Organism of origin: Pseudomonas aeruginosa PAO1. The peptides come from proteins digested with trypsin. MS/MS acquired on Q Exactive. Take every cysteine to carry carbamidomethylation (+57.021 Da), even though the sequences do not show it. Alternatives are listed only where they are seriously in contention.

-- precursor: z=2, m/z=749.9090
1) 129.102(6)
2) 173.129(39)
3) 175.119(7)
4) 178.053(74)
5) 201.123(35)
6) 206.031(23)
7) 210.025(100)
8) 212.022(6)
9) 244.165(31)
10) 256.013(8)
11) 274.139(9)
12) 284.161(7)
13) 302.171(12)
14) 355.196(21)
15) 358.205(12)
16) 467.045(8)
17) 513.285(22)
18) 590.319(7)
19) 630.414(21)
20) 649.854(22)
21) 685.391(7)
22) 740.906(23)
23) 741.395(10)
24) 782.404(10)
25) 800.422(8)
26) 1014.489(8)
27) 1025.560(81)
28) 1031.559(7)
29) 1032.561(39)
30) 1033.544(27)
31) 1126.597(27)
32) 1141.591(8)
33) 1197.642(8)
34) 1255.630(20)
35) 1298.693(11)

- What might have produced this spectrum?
  SITATPKDIVDNPK
Estimated probability: 99%

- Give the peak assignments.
  129.10 = y1-H2O, 173.13 = a2, 201.12 = b2, 244.17 = y2, 274.14 = internal-TAT, 284.16 = b3-H2O, 302.17 = b3, 355.20 = b4-H2O, 358.21 = y3, 513.29 = y9++, 590.32 = y11-H2O++, 649.85 = y12++, 685.39 = y6, 740.91 = p-H2O++, 741.40 = p-NH3++, 782.40 = y7-H2O, 800.42 = y7, 1025.56 = y9, 1126.60 = y10, 1141.59 = b11, 1197.64 = y11, 1255.63 = b12, 1298.69 = y12

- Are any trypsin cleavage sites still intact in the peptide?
  1 missed: after K7.

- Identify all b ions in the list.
  b2, b3, b11 and b12.

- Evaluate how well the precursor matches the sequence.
  Theoretical m/z 749.9092; mass error -0.3 ppm.